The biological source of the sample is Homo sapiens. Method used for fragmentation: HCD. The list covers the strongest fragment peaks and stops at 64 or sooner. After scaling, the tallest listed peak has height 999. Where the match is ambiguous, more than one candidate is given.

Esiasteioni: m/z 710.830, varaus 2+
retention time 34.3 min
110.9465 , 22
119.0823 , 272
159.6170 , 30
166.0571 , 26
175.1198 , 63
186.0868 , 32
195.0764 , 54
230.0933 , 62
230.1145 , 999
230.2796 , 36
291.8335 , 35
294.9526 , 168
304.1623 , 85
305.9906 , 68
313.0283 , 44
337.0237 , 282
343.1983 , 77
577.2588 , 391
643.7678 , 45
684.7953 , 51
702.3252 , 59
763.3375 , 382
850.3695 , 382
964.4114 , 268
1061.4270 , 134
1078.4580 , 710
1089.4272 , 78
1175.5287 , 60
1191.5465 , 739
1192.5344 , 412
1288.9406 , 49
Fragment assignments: 175.1198 = y1 +R | 304.1623 = y2 +E | 577.2588 = y5 +GSE | 763.3375 = y6 +W | 850.3695 = y7 +S | 964.4114 = y8 +N | 1078.4580 = y9 +N | 1191.5465 = y10 +I | 230.1145 = b2 +TQ | 343.1983 = b3 +I | 1061.4270 = y9-NH3
Best match: TQINNSWGSEER
Probability correct: 0.99
Calculated mass: 1419.6379 Da; Cleavages seen: 8 of 11